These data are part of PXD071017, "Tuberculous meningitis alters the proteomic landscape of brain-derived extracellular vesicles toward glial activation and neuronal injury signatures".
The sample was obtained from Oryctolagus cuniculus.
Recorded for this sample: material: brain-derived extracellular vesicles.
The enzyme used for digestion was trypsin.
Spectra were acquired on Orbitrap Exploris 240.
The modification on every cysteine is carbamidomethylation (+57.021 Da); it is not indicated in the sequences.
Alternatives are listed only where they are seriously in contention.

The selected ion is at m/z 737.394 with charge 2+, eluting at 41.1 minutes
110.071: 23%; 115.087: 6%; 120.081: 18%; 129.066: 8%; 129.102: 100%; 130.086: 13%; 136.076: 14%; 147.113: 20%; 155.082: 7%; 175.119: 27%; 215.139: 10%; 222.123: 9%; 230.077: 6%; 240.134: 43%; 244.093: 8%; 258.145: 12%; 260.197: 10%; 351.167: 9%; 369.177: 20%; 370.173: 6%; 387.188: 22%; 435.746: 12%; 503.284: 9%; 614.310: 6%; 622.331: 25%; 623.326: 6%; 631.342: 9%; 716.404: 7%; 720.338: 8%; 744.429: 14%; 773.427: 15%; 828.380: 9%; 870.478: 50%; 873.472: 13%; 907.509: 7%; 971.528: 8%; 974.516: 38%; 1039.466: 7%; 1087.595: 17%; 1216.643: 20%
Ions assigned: y1 +K 147.113, y2 +L 260.197, y4 +NE 503.284, y5 +Q 631.342, y6 +L 744.429, y7 +E 873.472, y8 +T 974.516, y9 +I 1087.595, y10 +E 1216.643, b2 +EK 258.145, b3 +E 387.188, y1-H2O 129.102, y1-NH3 130.086, y5-NH3 614.310, b2-H2O 240.134, b3-H2O 369.177
Peptide: EKEITELQNELK
Assignment confidence: high, 99%
Share of listed intensity explained: 55%; Bonds covered: 9 of 11; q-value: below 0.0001; Order not fixed by the main ion series: E1-K2, N9-E10